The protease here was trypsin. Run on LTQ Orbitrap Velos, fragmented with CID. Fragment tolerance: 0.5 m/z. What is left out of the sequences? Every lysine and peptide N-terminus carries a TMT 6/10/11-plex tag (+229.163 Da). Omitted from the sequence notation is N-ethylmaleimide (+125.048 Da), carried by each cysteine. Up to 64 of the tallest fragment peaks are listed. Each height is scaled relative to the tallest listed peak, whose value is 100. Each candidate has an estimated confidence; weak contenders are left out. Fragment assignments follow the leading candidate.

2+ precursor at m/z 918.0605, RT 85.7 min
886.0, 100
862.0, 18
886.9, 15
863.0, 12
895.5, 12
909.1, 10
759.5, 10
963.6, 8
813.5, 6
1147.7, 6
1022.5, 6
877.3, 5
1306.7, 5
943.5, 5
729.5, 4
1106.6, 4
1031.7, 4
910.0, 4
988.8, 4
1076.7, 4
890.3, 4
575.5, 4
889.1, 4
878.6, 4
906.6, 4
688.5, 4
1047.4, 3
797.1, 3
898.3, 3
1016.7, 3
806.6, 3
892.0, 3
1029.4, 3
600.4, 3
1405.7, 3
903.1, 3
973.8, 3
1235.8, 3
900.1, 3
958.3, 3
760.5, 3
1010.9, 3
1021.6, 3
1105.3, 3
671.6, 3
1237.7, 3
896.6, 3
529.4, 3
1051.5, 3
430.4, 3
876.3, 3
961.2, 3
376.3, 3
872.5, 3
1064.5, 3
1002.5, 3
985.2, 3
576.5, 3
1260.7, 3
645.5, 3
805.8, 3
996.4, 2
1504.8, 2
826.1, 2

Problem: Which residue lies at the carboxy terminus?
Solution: It is lysine (K).

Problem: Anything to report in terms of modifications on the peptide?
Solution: Negative.

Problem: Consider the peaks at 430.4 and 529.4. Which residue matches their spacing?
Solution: Gap of 99.0 observed, consistent with residue mass 99.1 for valine (V).

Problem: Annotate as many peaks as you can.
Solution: 376.3 y1 +K, 575.5 y3 +AQ, 688.5 y4 +L, 759.5 y5 +A, 872.5 y6 +I, 943.5 y7 +A, 1106.6 y8 +Y, 1235.8 y9 +E, 1306.7 y10 +A, 1405.7 y11 +V, 1504.8 y12 +V, 430.4 b2 +TV, 529.4 b3 +V, 600.4 b4 +A, 729.5 b5 +E, 963.6 b7 +YA, 1076.7 b8 +I, 1147.7 b9 +A, 1260.7 b10 +L, 909.1 prec-H2O++, 760.5 y5 13C

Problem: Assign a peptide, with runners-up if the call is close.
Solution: TVVAEYAIALAQK - 99%

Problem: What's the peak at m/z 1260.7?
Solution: Ion: b10. m/z: 1260.7. Corresponds to the first 10 residues (TVVAEYAIAL), charge 1+.